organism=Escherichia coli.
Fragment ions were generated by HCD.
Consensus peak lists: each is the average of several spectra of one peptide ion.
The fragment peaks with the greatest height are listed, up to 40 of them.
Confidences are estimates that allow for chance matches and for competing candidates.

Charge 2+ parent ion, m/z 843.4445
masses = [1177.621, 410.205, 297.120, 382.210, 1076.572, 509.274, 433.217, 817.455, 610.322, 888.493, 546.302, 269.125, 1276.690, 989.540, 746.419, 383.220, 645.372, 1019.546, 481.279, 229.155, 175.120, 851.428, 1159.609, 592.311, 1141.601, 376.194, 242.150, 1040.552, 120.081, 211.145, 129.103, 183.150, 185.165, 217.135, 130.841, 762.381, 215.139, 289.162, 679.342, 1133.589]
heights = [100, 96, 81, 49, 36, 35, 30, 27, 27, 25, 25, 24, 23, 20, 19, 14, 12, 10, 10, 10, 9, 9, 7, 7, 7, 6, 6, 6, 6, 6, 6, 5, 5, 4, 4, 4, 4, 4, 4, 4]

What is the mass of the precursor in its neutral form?
Neutral mass = 2 × (m/z − 1.00728) = 1684.874 Da.

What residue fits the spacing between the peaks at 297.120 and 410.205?
A difference of 113.085 is observed; it matches leucine or isoleucine (L/I), residue mass 113.084.

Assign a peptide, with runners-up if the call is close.
Q(pyro)GGALVTSTAATVLGSNR
Match confidence: high, 99%

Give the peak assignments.
175.120 y1
242.150 GAL internal
269.125 a4
289.162 y2
297.120 b4
376.194 y3
382.210 a5
410.205 b5
433.217 y4
481.279 a6
509.274 b6
546.302 y5
592.311 b7-H2O
610.322 b7
645.372 y6
679.342 b8-H2O
746.419 y7
817.455 y8
851.428 b10-H2O
888.493 y9
989.540 y10
1076.572 y11
1159.609 y12-H2O
1177.621 y12
1276.690 y13

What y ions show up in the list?
y1, y2, y3, y4, y5, y6, y7, y8, y9, y10, y11, y12 and y13.

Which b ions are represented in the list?
b4, b5, b6 and b7.

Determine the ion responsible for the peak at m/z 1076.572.
m/z 1076.572: y11, the last 11 residues (STAATVLGSNR), charge 1+.